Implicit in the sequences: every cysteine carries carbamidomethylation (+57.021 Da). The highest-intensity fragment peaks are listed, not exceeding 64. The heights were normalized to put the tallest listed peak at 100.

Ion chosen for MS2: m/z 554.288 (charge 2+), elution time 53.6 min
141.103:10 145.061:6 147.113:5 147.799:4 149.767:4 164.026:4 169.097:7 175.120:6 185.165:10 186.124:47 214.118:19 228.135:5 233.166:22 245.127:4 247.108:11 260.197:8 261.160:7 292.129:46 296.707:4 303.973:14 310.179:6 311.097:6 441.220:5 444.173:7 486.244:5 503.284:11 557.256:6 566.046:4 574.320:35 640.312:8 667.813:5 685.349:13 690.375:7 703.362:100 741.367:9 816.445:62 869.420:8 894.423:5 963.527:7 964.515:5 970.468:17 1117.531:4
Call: SGFIEANELK (99%)
Modifications: none | Theoretical neutral mass: 1106.5608 Da | Intensity explained: 56% | Bonds covered: 7 of 9 | Protein's organism: Danio rerio | Observed mass: 1106.561 Da
Marked peaks:
145.061 → b2+
147.113 → y1+
233.166 → FI-CO internal
260.197 → y2+
261.160 → FI internal
292.129 → b3+
444.173 → EANE internal
503.284 → y4+
574.320 → y5+
685.349 → y6-H2O+
703.362 → y6+
816.445 → y7+

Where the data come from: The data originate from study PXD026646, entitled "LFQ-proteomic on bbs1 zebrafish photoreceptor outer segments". Taxonomy: Danio rerio. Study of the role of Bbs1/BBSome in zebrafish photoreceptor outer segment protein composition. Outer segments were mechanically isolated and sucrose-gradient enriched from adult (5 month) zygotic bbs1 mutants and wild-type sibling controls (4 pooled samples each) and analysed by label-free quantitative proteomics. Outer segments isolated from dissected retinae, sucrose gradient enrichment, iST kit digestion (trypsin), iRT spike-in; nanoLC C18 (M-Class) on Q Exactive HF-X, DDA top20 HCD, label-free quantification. Experimental condition: material: photoreceptor outer segments (retina); genotype: bbs1 knockout; time: adult, 5 months; extract: sucrose gradient enriched outer segments. Digestion of the proteins employed trypsin. The fragmentation method was HCD.